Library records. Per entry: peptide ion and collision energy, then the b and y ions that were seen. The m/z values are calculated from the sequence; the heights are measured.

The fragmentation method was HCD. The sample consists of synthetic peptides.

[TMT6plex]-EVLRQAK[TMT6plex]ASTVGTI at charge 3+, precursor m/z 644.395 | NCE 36
132.102 333 y1+
233.150 583 y2+
290.171 166 y3+
364.237 333 b4++
458.281 999 b2+
571.365 166 b3+
677.932 83 b8++
680.909 166 y11++
721.448 166 b9++
737.451 999 y12++
771.972 666 b10++
821.506 250 b11++
850.017 583 b12++
900.541 166 b13++
1204.710 83 y10+

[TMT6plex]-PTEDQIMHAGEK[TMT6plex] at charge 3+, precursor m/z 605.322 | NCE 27
376.276 150 y1+
385.722 729 y5++
451.242 260 y6++
505.318 80 y2+
507.784 40 y7++
557.313 70 b3+
562.340 839 y3+
571.813 210 y8++
591.295 999 b8++
626.813 729 b9++
629.327 40 y9++
633.377 889 y4+
655.324 90 b10++
672.340 180 b4+
719.845 80 b11++
770.436 260 y5+
800.399 260 b5+
901.476 70 y6+
913.483 220 b6+
1044.523 300 b7+

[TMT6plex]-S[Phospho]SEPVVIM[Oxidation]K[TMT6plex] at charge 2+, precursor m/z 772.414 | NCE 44
376.276 999 y1+
397.169 390 b1+
484.201 50 b2+
523.311 110 y2+
613.243 380 b3+
636.395 60 y3+
735.464 30 y4+
809.364 130 b5+
908.433 90 b6+

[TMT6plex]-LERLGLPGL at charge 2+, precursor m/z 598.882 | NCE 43
132.102 40 y1+
189.123 70 y2+
286.176 999 y3+
343.254 230 b1+
363.237 20 y7++
371.245 20 b4++
399.260 90 y4+
399.755 250 b5++
427.758 30 y8++
456.297 110 b6++
472.297 190 b2+
504.824 90 b7++
533.335 60 b8++
628.398 40 b3+
725.467 190 y7+
798.503 150 b5+
854.509 100 y8+
911.588 110 b6+

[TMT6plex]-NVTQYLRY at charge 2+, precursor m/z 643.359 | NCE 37
182.081 50 y1+
338.182 80 y2+
344.213 410 b1+
443.282 300 b2+
451.266 80 y3+
544.329 310 b3+
552.822 320 b7++
614.330 110 y4+
672.388 999 b4+
742.388 80 y5+
835.451 629 b5+
843.436 250 y6+
942.504 180 y7+
948.535 220 b6+

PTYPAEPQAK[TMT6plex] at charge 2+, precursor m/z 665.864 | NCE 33
199.108 170 b2+
362.171 100 b3+
376.276 90 y1+
401.237 10 y5++
447.313 100 y2+
459.224 20 b4+
485.282 320 y7++
530.261 30 b5+
566.814 240 y8++
575.371 40 y3+
659.304 100 b6+
672.424 999 y4+
801.467 90 y5+
872.504 90 y6+
969.557 460 y7+
1132.620 30 y8+

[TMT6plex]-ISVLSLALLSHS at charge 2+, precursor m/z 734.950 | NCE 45
243.109 440 y2+
330.141 130 y3+
343.254 370 b1+
430.286 509 b2+
443.225 20 y4+
529.355 659 b3+
642.439 589 b4+
729.471 999 b5+
842.555 380 b6+
913.592 609 b7+
1026.676 70 b8+

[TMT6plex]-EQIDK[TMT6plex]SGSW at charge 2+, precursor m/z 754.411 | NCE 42
205.097 60 y1+
359.213 559 b1+
487.271 729 b2+
536.824 60 b5++
580.340 50 b6++
600.355 200 b3+
608.851 60 b7++
652.367 100 b8++
715.382 999 b4+
793.441 470 y5+
908.468 190 y6+
1021.552 130 y7+
1149.610 160 y8+